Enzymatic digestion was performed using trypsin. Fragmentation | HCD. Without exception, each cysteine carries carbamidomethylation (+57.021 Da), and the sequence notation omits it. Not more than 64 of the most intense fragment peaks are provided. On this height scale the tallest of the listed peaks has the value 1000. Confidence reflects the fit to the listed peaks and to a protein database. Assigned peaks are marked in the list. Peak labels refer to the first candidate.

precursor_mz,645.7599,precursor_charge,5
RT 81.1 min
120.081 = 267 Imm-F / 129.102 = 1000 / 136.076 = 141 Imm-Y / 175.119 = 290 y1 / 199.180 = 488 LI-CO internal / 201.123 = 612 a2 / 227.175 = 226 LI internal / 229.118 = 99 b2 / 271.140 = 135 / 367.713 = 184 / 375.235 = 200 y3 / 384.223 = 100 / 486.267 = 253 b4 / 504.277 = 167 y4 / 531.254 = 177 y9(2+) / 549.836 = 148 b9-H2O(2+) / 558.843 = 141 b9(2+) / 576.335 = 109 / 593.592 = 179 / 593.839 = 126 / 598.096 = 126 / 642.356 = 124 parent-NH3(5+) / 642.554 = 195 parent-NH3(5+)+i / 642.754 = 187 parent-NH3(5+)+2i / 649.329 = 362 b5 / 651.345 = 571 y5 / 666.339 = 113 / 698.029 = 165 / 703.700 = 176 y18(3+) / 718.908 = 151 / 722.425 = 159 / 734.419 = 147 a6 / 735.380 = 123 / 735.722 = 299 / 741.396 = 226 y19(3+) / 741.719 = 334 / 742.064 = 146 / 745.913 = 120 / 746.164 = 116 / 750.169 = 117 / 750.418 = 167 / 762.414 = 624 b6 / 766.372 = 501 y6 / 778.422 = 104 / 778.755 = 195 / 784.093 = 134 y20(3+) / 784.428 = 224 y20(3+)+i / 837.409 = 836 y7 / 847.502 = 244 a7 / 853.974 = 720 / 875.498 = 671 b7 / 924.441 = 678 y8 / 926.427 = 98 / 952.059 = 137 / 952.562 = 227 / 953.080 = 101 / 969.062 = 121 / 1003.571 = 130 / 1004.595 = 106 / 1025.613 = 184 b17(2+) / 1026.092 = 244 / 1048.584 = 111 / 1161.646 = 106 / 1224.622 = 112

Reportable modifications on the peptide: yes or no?
No, there is none to report.

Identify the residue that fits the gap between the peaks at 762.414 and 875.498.
The separation is 113.084, consistent with leucine or isoleucine (L/I) at residue mass 113.084.

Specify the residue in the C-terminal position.
Arginine, i.e. R.

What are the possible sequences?
DITRYLIKLLLLRGYAFNHSADFETVR
P(correct): 99%